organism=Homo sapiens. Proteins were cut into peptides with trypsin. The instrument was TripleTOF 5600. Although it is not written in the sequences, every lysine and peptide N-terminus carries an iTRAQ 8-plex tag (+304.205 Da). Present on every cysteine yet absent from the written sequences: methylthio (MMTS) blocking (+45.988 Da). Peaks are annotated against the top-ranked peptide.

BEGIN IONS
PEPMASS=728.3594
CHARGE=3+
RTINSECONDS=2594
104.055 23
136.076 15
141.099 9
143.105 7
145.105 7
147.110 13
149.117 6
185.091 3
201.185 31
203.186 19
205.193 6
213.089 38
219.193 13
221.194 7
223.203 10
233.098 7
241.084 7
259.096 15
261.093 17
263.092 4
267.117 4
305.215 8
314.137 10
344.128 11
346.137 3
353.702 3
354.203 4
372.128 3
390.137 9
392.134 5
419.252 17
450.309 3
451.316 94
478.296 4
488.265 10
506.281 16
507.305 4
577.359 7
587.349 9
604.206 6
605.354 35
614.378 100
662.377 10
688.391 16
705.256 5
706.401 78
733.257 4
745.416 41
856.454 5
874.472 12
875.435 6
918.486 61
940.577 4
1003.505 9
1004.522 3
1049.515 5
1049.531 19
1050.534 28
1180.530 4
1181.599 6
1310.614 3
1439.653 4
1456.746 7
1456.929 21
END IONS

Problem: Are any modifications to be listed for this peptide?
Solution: The answer is no.

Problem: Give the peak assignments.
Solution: 614.378 -> y2, 451.316 -> y1, 706.401 -> b4, 918.486 -> b6, 745.416 -> y3, 605.354 -> b3, 104.055 -> imm. M, 1049.531 -> b7, 419.252 -> b1, 506.281 -> b2, 688.391 -> b4-H2O, 136.076 -> imm. Y, 874.472 -> y4, 344.128 -> internal PDM, 587.349 -> b3-H2O, 1003.505 -> y5, 577.359 -> a3, 604.206 -> internal PDMME, 856.454 -> y4-H2O, 478.296 -> a2

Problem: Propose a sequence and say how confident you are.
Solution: NSVTPDMMEEMYK, 0.99

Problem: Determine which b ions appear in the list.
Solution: b1, b2, b3, b4, b6 and b7.

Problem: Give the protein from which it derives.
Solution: Large ribosomal subunit protein uL18 (RPL5, P46777), residues 229 to 241.